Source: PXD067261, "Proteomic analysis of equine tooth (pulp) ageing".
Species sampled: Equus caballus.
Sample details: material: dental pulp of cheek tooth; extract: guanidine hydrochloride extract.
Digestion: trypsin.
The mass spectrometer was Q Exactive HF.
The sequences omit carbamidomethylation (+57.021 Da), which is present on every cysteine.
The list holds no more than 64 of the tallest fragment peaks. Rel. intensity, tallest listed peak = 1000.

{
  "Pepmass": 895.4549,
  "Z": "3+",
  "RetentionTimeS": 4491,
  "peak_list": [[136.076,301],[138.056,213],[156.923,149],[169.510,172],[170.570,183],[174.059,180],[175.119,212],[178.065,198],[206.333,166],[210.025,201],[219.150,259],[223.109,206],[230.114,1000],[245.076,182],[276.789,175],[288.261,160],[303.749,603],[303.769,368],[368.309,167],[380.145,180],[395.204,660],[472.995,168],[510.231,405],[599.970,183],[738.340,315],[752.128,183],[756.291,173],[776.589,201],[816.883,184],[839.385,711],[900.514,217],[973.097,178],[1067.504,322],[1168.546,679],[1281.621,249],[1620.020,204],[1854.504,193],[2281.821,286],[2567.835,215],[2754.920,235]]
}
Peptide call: VFLKGGSDNDASLVITDLTLDDYGR
Conf.: 0.90
Theoretical neutral mass: 2683.3341 Da
Mass error: +3.3 ppm
Matched intensity: 37%
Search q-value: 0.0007
Observed mass: 2683.343 Da
Fragment assignments: {"y7": 839.385, "y10": 1168.546, "y3": 395.204, "y4": 510.231, "y9": 1067.504, "y6": 738.340, "immonium Y": 136.076, "a2": 219.150, "y11": 1281.621, "y1": 175.119}